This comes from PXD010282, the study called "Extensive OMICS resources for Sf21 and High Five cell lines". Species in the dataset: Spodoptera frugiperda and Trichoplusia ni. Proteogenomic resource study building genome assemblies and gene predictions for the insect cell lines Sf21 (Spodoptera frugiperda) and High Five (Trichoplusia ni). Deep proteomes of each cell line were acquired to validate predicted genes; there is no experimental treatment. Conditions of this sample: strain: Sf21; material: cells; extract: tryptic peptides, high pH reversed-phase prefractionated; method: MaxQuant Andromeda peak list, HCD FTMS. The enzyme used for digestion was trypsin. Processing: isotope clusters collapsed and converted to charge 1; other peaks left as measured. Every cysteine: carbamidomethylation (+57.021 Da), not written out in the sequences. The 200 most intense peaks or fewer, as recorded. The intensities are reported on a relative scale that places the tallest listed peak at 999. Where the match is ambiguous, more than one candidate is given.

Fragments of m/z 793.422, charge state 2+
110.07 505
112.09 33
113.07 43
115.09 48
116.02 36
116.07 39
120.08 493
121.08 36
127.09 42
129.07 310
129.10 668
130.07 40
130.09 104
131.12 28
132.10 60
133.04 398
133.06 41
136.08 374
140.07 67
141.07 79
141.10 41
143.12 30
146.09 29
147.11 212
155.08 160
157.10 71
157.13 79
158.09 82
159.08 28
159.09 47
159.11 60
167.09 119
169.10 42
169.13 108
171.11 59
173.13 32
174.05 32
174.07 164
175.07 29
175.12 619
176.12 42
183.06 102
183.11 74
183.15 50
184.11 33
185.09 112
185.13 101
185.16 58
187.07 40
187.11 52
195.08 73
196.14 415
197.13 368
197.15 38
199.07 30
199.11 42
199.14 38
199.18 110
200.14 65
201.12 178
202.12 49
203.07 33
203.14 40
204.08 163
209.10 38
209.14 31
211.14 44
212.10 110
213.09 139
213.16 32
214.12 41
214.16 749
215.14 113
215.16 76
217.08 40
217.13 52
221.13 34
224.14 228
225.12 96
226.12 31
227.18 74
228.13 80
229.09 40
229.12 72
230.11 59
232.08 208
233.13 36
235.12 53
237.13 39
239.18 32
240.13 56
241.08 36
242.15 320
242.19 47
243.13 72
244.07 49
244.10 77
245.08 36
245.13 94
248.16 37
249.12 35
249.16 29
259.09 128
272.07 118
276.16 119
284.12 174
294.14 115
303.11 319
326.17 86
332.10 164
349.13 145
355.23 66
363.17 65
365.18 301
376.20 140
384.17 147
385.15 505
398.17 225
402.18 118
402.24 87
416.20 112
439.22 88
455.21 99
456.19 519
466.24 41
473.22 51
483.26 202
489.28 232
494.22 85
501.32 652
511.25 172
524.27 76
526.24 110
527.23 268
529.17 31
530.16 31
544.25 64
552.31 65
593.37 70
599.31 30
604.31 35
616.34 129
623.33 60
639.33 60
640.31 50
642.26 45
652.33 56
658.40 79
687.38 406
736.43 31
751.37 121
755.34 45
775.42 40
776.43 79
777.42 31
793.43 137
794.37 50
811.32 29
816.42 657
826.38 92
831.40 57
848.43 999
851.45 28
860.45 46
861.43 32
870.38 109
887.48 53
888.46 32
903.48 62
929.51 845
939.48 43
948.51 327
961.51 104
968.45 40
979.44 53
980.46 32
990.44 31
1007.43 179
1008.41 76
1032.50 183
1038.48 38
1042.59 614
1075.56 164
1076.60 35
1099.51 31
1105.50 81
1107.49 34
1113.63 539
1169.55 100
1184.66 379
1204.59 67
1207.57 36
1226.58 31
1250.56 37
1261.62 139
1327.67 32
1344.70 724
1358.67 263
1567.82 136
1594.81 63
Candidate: QICAALLEADVNIR
Est. probability: 99%
Modifications: only the fixed ones
Theoretical neutral mass: 1584.8294 Da
Matched intensity: 42%
Residues whose order the peaks leave open: Q1-I2, V11-I13
Identified fragments: y_1 (175.12); y_4 (501.32); y_5 (616.34); y_6 (687.38); y_7 (816.42); y_8 (929.51); y_9 (1042.59); y_10 (1113.63); y_11 (1184.66); y_12 (1344.70); b_2 (242.15); b_3 (402.18); b_4 (473.22); y_1-NH3 (158.09); y_5-NH3 (599.31); y_12-NH3 (1327.67); b_2-H2O (224.14); b_2-NH3 (225.12); b_3-H2O (384.17); b_3-NH3 (385.15); b_4-H2O (455.21); b_4-NH3 (456.19); b_5-H2O (526.24); b_5-NH3 (527.23); b_6-H2O (639.33); b_6-NH3 (640.31); a_2 (214.16); int(AL-CO) (157.13); int(AD-CO) (159.08); int(AL) (185.13); int(AD) (187.07); int(LL-CO) (199.18); int(NI-CO) (200.14); int(CA-CO) (204.08); int(VN) (214.12); int(LL) (227.18); int(NI) (228.13); int(CA) (232.08); int(CAA) (303.11); int(ICAA) (416.20); immonium R-NH3 (112.09); immonium C(cam) (133.04); y_1+i (176.12); a_2+i (215.16)